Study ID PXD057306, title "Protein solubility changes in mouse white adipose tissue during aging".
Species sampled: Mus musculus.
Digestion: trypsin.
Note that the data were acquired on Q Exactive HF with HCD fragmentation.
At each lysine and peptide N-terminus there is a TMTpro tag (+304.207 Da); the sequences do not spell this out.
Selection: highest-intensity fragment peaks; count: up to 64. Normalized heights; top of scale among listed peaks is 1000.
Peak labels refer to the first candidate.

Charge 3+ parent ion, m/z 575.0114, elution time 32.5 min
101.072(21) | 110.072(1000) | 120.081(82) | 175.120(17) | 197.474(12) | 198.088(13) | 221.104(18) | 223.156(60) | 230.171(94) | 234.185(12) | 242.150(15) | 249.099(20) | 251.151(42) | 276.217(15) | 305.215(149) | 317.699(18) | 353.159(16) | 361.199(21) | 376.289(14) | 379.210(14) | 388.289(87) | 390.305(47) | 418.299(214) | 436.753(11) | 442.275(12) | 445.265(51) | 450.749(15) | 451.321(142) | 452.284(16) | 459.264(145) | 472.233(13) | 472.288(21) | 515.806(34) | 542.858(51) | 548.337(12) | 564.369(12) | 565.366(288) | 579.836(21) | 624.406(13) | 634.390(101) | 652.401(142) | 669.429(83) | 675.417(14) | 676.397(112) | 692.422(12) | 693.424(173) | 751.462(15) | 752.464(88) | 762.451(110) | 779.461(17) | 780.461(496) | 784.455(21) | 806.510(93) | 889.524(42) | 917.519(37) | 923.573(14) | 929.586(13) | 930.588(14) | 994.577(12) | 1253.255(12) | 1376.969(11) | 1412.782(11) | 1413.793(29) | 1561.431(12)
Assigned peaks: 451.32 [y1 +K] | 693.42 [y3 +QN] | 806.51 [y4 +L] | 472.29 [y5++ +H] | 418.30 [b1 +I] | 565.37 [b2 +F] | 652.40 [b3 +S] | 780.46 [b4 +Q] | 917.52 [b5 +H] | 459.26 [b5++] | 515.81 [b6++ +L] | 579.84 [b7++ +Q] | 548.34 [y2-NH3] | 675.42 [y3-H2O] | 676.40 [y3-NH3] | 634.39 [b3-H2O] | 762.45 [b4-H2O] | 450.75 [b5-NH3++] | 390.31 [a1] | 624.41 [a3] | 752.46 [a4] | 889.52 [a5] | 223.16 [internal-HL-CO] | 242.15 [internal-LQ] | 251.15 [internal-HL] | 353.16 [internal-SQH] | 379.21 [internal-QHL] | 101.07 [imm(Q)] | 110.07 [imm(H)] | 120.08 [imm(F)] | 305.22 [cleaved tag]
Ranking:
1. IFSQHLQNK 99%
Modified residues: only the fixed ones; Formula: C66[13C]14H129N17[15N]4O20; Backbone bonds with an ion: 8 of 8; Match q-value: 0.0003; Source protein: Presequence protease, mitochondrial (Pitrm1, Q8K411); Taxon: Mus musculus; Observed mass: 1722.012 Da